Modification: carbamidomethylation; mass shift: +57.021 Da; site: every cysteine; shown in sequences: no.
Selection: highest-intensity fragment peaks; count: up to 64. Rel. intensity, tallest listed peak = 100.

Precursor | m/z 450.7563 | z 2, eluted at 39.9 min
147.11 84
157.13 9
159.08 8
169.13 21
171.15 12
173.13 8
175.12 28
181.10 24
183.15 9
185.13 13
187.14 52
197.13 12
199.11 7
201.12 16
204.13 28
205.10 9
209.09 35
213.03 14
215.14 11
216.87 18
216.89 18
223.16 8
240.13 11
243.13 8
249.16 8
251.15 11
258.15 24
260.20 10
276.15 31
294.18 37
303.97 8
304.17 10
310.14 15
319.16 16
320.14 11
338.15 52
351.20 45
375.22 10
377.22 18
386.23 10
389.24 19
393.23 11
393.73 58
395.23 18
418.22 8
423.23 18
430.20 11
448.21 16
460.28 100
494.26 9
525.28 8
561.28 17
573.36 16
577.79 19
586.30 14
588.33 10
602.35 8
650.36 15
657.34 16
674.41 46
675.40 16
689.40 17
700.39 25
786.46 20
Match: EPTIALEK
Assignment confidence: 0.99
Bonds covered: 7 of 7
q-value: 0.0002
Protein: TBC1 domain family member 13 (TBC1D13, A0AAA9SJI3)
Position in protein: 96-103
Protein's organism: Bos taurus
Order taken from the database: none
Ions assigned: 147.11 y1, 199.11 a2, 209.09 b2-H2O, 258.15 y2-H2O, 276.15 y2, 310.14 b3-H2O, 386.23 y7^2+, 389.24 y3, 423.23 b4-H2O, 460.28 y4, 494.26 b5-H2O, 573.36 y5, 674.41 y6

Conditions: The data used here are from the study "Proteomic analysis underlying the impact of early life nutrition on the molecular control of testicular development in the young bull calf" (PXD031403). Source organism: Bos taurus. Experimental condition: material: testes parenchyma. Digestion was done with trypsin. Acquisition details: instrument Q Exactive, fragmentation HCD.